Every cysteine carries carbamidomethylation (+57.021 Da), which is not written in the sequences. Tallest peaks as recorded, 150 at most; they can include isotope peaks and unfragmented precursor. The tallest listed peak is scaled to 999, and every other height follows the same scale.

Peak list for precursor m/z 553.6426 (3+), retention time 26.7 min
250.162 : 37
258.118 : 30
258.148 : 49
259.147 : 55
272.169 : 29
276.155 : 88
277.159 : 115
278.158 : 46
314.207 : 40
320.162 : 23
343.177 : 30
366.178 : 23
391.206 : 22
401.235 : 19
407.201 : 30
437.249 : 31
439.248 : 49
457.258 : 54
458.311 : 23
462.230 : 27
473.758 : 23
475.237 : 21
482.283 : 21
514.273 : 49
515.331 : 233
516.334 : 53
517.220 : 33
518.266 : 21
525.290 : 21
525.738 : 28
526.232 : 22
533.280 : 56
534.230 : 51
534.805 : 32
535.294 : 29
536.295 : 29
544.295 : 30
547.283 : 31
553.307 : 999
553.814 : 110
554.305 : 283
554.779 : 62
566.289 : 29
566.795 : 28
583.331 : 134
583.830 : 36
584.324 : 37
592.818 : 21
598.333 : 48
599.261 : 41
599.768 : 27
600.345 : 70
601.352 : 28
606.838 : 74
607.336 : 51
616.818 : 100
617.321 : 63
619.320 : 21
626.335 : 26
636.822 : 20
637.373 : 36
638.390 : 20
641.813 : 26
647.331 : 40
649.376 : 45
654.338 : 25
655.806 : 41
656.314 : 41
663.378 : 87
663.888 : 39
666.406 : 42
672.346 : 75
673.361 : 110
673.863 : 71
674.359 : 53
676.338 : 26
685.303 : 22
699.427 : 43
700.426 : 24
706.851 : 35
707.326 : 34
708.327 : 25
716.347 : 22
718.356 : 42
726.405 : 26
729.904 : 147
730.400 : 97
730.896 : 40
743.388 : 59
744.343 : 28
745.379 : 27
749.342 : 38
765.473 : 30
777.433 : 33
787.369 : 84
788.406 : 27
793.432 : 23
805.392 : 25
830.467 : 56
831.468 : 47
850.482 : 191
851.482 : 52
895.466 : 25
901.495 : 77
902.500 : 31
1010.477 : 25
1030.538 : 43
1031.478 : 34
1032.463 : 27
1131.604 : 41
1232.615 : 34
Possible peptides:
- SLLLTTEAMVAERPK (99%)
PTMs: none
Elemental formula: C72H127N19O23S
Theoretical neutral mass: 1657.9073 Da
Backbone bonds with an ion: 9 of 14
Protein match: Chaperonin GroEL 1 (groEL1, Q1D3Y5)
Protein's organism: Myxococcus xanthus
Observed mass: 1657.906 Da
Cleavage: one end was not made by the enzyme
Order not shown by the fragments: S1-L2, A11-K15
Peaks accounted for: 729.904 -> y13^2, 583.331 -> y5-NH3, 673.361 -> y12^2, 616.818 -> y11^2, 730.400 -> y13^2 iso1, 901.495 -> y8, 673.863 -> y12^2 iso1, 600.345 -> y5, 617.321 -> y11^2 iso1, 830.467 -> y7, 674.359 -> y12^2 iso2, 831.468 -> y7 iso1, 1030.538 -> y9, 699.427 -> y6, 1131.604 -> y10, 730.896 -> y13^2 iso2, 314.207 -> b3, 1232.615 -> y11, 777.433 -> y14-H2O^2, 902.500 -> y8 iso1, 566.289 -> y10^2, 566.795 -> y10^2 iso1, 601.352 -> y5 iso1, 700.426 -> y6 iso1

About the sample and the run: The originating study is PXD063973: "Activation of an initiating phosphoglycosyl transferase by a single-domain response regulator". The sample comes from Myxococcus xanthus DK 1622. The sample: strain: DK1622 background; material: cells. Enzyme used for proteolysis: trypsin. The instrument was Orbitrap Exploris 480, and the fragmentation method was HCD.